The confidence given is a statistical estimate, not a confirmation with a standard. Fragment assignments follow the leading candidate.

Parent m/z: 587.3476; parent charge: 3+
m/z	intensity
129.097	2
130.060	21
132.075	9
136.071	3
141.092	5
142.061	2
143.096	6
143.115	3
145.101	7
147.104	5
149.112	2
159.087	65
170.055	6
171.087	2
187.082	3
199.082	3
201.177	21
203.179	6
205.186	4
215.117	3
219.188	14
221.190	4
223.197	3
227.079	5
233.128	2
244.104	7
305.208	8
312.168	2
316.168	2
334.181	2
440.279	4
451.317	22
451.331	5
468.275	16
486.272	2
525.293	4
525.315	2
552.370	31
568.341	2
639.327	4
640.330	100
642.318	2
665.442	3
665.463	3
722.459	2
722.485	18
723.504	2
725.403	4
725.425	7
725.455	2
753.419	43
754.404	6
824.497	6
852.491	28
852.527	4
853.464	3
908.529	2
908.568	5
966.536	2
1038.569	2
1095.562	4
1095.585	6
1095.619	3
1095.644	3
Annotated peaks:
451.32 y1
552.37 y2
665.44 y3
722.46 y4
908.57 y5
468.28 b1
525.29 b2
640.33 b3
753.42 b4
852.49 b5
1038.57 b6
1095.59 b7
440.28 a1
Putative peptide: (itraq8)-YGDLVWGLTK(itraq8) (99%)
Error: +4.5 ppm; Bond coverage: 9 of 9; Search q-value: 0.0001; Precursor neutral mass: 1759.021 Da; Order not fixed by the main ion series: none

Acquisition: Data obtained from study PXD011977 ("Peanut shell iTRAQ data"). In terms of species, the sample is from Arachis hypogaea. Proteolysis was carried out with trypsin. Instrument used: TripleTOF 5600.